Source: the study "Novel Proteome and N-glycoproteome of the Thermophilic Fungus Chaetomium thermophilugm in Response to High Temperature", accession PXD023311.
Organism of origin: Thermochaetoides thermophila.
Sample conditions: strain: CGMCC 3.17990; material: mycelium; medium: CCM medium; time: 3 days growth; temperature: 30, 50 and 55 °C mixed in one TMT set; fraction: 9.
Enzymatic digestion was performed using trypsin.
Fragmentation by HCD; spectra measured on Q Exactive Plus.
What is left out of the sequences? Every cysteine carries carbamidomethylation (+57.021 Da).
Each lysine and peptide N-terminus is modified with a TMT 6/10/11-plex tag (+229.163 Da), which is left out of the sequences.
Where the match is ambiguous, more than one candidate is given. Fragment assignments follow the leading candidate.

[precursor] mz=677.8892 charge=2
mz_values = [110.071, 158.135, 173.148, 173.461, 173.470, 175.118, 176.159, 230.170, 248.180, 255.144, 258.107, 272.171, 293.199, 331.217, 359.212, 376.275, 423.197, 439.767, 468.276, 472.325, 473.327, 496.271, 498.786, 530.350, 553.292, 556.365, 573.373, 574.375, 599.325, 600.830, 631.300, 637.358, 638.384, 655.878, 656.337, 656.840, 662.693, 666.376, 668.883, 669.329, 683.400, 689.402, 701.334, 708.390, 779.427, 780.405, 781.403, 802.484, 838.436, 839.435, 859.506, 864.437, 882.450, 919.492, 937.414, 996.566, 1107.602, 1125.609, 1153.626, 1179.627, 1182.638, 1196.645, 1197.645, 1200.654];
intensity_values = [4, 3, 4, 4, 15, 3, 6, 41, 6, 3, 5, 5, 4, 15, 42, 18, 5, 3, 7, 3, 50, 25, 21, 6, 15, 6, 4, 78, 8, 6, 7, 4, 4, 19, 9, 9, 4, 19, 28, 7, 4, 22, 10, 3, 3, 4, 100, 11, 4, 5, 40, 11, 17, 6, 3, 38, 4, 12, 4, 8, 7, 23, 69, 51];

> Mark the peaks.
376.275 y1+, 473.327 y2+, 574.375 y3+, 689.402 y4+, 802.484 y5+, 859.506 y6+, 996.566 y7+, 498.786 y7++, 359.212 b1+, 496.271 b2+, 553.292 b3+, 666.376 b4+, 781.403 b5+, 882.450 b6+, 556.365 y3-H2O+, 864.437 b6-H2O+, 331.217 a1+, 468.276 a2+, 638.384 a4+, 668.883 precursor-H2O++, 423.197 int. HGLD, 110.071 imm(H), 230.170 intact tag

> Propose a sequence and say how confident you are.
EHGLDTPK - high

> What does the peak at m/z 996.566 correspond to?
The annotation at m/z 996.566 is y7+, which stands for the last 7 residues (HGLDTPK), charge 1+.